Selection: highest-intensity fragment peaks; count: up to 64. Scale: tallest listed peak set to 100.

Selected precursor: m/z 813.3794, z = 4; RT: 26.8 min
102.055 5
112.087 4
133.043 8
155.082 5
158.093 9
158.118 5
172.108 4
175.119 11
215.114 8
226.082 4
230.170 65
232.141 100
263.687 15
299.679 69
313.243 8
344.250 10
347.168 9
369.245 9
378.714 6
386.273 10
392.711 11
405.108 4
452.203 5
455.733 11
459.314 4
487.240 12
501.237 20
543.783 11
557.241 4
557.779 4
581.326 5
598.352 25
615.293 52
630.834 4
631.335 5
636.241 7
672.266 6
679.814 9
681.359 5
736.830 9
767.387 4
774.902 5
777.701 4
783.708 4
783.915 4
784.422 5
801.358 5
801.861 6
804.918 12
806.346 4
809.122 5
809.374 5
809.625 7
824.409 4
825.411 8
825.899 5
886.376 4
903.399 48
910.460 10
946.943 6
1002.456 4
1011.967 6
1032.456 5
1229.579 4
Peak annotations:
m/z 102.06: imm(E)
m/z 112.09: imm(R-NH3)
m/z 133.04: imm(C(cam))
m/z 155.08: PG internal
m/z 158.09: y1-NH3
m/z 175.12: y1
m/z 215.11: y2-NH3
m/z 230.17: cleaved tag
m/z 232.14: y2
m/z 299.68: b3 2+
m/z 347.17: y3
m/z 386.27: b1
m/z 392.71: b5 2+
m/z 405.11: C[Carbamidomethyl]EN[Deamidated] internal
m/z 452.20: y8 2+
m/z 459.31: TK[TMT6plex] internal
m/z 501.24: b7 2+
m/z 557.24: PGIC[Carbamidomethyl]E internal
m/z 557.78: b8 2+
m/z 581.33: b3-NH3
m/z 598.35: b3
m/z 615.29: b9 2+
m/z 630.83: y9 2+
m/z 631.34: y9 2+ iso1
m/z 636.24: y5
m/z 672.27: PGIC[Carbamidomethyl]EN[Deamidated] internal
m/z 679.81: b10 2+
m/z 681.36: y10 2+
m/z 736.83: b11 2+
m/z 767.39: b5-NH3
m/z 784.42: b5
m/z 801.36: b12 2+
m/z 801.86: b12 2+ iso1
m/z 806.35: y7
m/z 809.12: precursor-NH3 4+
m/z 809.37: precursor-NH3 4+ iso1
m/z 809.63: precursor-NH3 4+ iso2
m/z 824.41: b6-NH3
m/z 886.38: y8-NH3
m/z 903.40: y8
m/z 946.94: y14 2+
m/z 1002.46: y15-H2O 2+
m/z 1229.58: b9
Proposed peptide: [TMT6plex]-RPDGEGC[Carbamidomethyl]IDENEC[Carbamidomethyl]QTK[TMT6plex]PGIC[Carbamidomethyl]EN[Deamidated]GR
Confidence: 99%
Close rivals: nothing close
Modified residues: a TMT 6/10/11-plex tag on the N-terminus, carbamidomethylation on C7, carbamidomethylation on C13, a TMT 6/10/11-plex tag on K16, carbamidomethylation on C20 and deamidation on N22
Molecular formula: C124[13C]8H214N38[15N]2O49S3
Monoisotopic mass: 3249.4855 Da
Precursor mass error: +0.9 ppm
Organism: Mus musculus
Neutral mass: 3249.488 Da
Residues the ladder does not order: P2-D3, G4-E5, G6-C7, C13-Q14, G18-I19, C20-E21

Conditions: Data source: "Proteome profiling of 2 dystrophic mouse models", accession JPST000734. Source species: Mus musculus. Sample details: strain: C57BL/6 background; material: tibialis anterior muscle; health: mixed: healthy and Duchenne muscular dystrophy models; multiplexed genotypes: wild type, mdx, mdx52 (3 mice each); fraction: IEF fraction 28. enzyme=trypsin. Instrument used: Q Exactive. Fragmentation used: HCD.